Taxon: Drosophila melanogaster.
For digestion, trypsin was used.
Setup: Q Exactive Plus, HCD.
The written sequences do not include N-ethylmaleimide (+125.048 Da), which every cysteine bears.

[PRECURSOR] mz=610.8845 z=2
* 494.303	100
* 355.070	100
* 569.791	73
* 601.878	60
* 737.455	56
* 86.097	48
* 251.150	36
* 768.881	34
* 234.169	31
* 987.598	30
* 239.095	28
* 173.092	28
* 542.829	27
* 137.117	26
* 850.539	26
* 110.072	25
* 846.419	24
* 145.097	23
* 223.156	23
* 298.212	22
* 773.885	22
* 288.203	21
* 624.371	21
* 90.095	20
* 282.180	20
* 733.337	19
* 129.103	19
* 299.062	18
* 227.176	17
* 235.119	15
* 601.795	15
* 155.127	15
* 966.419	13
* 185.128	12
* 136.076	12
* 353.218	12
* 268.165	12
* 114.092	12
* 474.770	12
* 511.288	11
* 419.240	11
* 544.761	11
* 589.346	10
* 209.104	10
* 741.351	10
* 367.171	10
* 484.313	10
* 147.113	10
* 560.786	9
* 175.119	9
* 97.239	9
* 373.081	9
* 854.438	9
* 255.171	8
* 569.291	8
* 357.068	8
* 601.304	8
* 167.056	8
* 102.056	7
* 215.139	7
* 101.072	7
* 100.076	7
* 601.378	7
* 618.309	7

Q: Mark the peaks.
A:
- 185.128: y(1) +R(+10.01)
- 511.288: y(5)
- 624.371: y(6) +I
- 737.455: y(7) +I
- 850.539: y(8) +I
- 987.598: y(9) +H
- 494.303: y(9)(2+)
- 542.829: y(10)(2+) +P
- 234.169: b(2) +K(+8.01)P
- 484.313: b(4) +HI
- 353.218: b(3)-H2O
- 601.878: precursor-H2O(2+)
- 298.212: int. IIA
- 86.097: L/I immonium
- 110.072: H immonium

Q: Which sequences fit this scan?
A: K(+8.01)PHIIIATPGR(+10.01)
Certainty: 0.99

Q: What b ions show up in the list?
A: b2 and b4.

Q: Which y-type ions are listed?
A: y1, y5, y6, y7, y8, y9 and y10.

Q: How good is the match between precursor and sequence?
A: Calculated m/z: 610.8833; error: +2.0 ppm.

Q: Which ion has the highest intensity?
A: Ion y(9)(2+) is the peak at m/z 494.303: the last 9 residues (HIIIATPGR), charge 2+.